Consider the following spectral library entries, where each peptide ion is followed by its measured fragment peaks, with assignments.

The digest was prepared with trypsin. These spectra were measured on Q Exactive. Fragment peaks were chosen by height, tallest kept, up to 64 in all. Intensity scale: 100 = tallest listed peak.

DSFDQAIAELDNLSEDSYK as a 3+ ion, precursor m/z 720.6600
148.538(7), 155.082(10), 157.134(50) (AI-CO internal), 159.092(8), 172.269(10), 173.093(10) (AE-CO internal), 175.072(27) (a2), 183.113(8) (LS-H2O internal),
185.129(26) (AI internal), 200.140(9), 201.087(47) (AE internal), 201.123(11) (LS internal), 203.067(30) (b2), 215.140(26) (EL-CO internal), 229.118(11) (LD internal), 230.078(12) (DN internal),
242.114(11), 243.134(8) (EL internal), 244.093(41) (DQ internal), 258.109(7), 263.102(12) (FD internal), 291.134(8), 296.161(7), 304.343(20),
310.176(12) (y2), 313.645(6), 315.130(15) (DQA internal), 332.108(8) (SED internal), 332.124(11) (b3-H2O), 346.144(6), 348.119(8), 350.135(8) (b3),
364.707(7), 391.160(8) (FDQ internal), 397.209(26) (y3), 400.198(9), 457.490(7), 465.162(11) (b4), 512.236(27) (y4), 641.279(10) (y5),
646.250(9) (b6-H2O), 664.258(36) (b6), 710.301(10) (y6-H2O), 728.310(100) (y6), 808.736(6), 841.394(25) (y7), 863.549(6), 905.017(7),
955.437(29) (y8), 977.422(7) (b9), 986.449(9), 1014.555(59), 1020.700(8), 1053.439(9) (y9-NH3), 1070.463(33) (y9), 1145.293(6),
1344.689(6), 1470.498(7), 1539.673(7), 1693.425(7), 1803.790(8), 1848.221(7), 1897.302(7), 2161.647(7)
Assignment confidence: 0.99

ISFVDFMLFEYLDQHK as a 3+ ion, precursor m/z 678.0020
147.113(17) (y1), 148.543(9), 153.028(7), 153.129(8), 172.617(9), 173.129(63) (a2), 183.149(10), 190.560(8),
201.123(42) (b2), 207.113(74), 219.149(44), 227.176(11), 235.108(70), 243.225(8), 247.144(10), 251.121(11),
263.103(45), 264.766(8), 266.161(12) (y2-H2O), 277.118(16), 279.116(14), 284.172(18) (y2), 287.211(7), 304.330(32),
330.181(18) (b3-H2O), 362.171(31) (FVD internal), 363.952(10), 372.754(8), 381.152(10) (DQH internal), 394.143(41) (DFM internal), 394.220(13) (y3-H2O), 395.203(16) (y3-NH3),
408.379(9), 412.230(12) (y3), 432.957(8), 435.197(8), 449.203(13) (SFVD internal), 455.640(8), 527.257(32) (y4), 655.596(8),
657.301(12), 727.310(10), 803.403(19) (y6), 832.975(9), 842.923(9), 914.435(13) (y7-H2O), 931.873(10), 932.446(31) (y7),
1019.930(9), 1045.127(9), 1079.516(100) (y8), 1083.175(9), 1192.597(34) (y9), 1286.984(10), 1323.635(17) (y10), 2062.880(11)
Assignment confidence: 0.99

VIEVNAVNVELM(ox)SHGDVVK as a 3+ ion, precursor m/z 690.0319
147.113(20) (y1), 158.093(8), 173.129(69) (y3²⁺), 175.119(13), 183.113(11), 185.165(100) (a2), 186.088(15), 186.124(5),
187.108(12), 199.181(18), 200.139(10), 201.124(38), 211.108(6), 213.160(44) (b2), 214.119(19), 217.138(11),
218.150(7), 219.149(7), 226.119(6), 227.176(10), 228.135(6), 229.119(11), 243.134(13), 246.181(7) (y2),
247.144(8), 249.090(5), 273.135(6), 285.156(24) (VNA internal), 301.130(13), 316.150(24), 325.151(18) (EVN-H2O internal), 342.203(24) (b3),
343.161(10) (EVN internal), 345.250(5) (y3), 354.156(6), 359.240(6), 364.234(22), 396.188(14), 414.199(12) (EVNA internal), 462.219(5),
517.299(8) (y5), 527.298(5), 554.329(5), 590.315(6), 598.336(6), 634.315(7), 654.357(5) (y6), 741.390(9) (y7),
781.458(35), 824.427(6) (y8-CH4SO), 852.495(27), 888.424(6) (y8), 918.488(5), 1001.510(11) (y9), 1015.559(21), 1047.530(7),
1066.553(9) (y10-CH4SO), 1130.552(15) (y10), 1135.541(6), 1146.601(5), 1152.552(5), 1229.620(7) (y11), 1279.665(11) (y12-CH4SO), 1343.665(13) (y12)
Assignment confidence: 0.99